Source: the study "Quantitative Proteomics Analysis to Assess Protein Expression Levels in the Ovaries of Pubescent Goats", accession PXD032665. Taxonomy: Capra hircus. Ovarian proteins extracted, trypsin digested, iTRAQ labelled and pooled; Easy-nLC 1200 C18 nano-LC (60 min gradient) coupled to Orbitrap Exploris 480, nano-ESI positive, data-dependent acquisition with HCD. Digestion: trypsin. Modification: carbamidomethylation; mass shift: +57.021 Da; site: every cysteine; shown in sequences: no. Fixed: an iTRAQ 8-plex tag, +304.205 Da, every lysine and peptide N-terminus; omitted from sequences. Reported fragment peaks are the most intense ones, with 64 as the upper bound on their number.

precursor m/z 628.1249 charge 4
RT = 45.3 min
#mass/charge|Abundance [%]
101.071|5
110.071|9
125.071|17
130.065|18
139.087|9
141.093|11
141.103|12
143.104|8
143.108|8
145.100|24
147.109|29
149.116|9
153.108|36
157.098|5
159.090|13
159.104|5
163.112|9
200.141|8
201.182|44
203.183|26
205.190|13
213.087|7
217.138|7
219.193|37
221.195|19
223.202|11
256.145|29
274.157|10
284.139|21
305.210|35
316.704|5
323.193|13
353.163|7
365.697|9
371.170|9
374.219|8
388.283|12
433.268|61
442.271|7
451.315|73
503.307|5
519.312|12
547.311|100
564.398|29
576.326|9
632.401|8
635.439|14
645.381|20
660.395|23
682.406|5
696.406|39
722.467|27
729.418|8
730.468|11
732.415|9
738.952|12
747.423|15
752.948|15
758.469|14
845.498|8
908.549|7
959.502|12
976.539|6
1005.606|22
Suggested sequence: QNISPDKIPWSALK [0.99]
Mods: only the fixed ones
Monoisotopic mass: 2508.4832 Da
Error: -5.1 ppm
Backbone bonds with an ion: 12 of 13
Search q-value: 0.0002
Measured neutral mass: 2508.470 Da
Fragment annotation: 101.071 (Q immonium); 159.090 (W immonium); 213.087 (PD internal); 256.145 (PW-CO internal); 284.139 (PW internal); 305.210 (whole tag); 371.170 (PWS internal); 433.268 (b(1)); 451.315 (y(1)); 503.307 (y(6)++); 519.312 (a(2)); 547.311 (b(2)); 564.398 (y(2)); 632.401 (a(3)); 635.439 (y(3)); 645.381 (PDK internal); 660.395 (b(3)); 696.406 (b(7)++); 722.467 (y(4)); 729.418 (b(4)-H2O); 732.415 (SPDK internal); 747.423 (b(4)); 752.948 (b(8)++); 758.469 (PDKI internal); 908.549 (y(5)); 959.502 (b(6)); 1005.606 (y(6))